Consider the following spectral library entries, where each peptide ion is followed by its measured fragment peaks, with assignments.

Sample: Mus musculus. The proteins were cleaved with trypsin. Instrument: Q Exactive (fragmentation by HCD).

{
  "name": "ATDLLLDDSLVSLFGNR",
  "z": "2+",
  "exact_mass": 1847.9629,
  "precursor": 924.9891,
  "ms2": [[136.076, 7], [155.081, 19, "b2-H2O"], [173.092, 10, "b2"], [175.119, 21, "y1"], [185.128, 7], [199.180, 15, "int. LL-CO"], [201.123, 24, "int. SL"], [217.082, 8, "int. TD"], [227.175, 23, "int. LL"], [229.117, 20, "int. DL"], [270.108, 64, "b3-H2O"], [288.118, 99, "b3"], [330.165, 21, "int. TDL"], [342.202, 20, "int. DLL"], [346.182, 26, "y3"], [356.181, 19], [373.207, 40, "a4"], [383.192, 8, "b4-H2O"], [401.202, 53, "b4"], [413.166, 7], [431.176, 7, "int. LDDS"], [443.251, 9, "int. TDLL"], [468.283, 9], [469.266, 15], [476.228, 10, "y4-NH3"], [486.292, 18, "a5"], [493.251, 25, "y4"], [496.275, 11, "b5-H2O"], [514.285, 22, "b5"], [606.336, 12, "y5"], [693.367, 63, "y6"], [792.435, 36, "y7"], [905.521, 17, "y8"], [992.550, 51, "y9"], [1107.578, 48, "y10"], [1205.583, 7, "y11-NH3"], [1222.604, 100, "y11"], [1317.671, 8, "y12-H2O"], [1335.688, 97, "y12"], [1448.772, 33, "y13"]]
}
Reliability: 0.99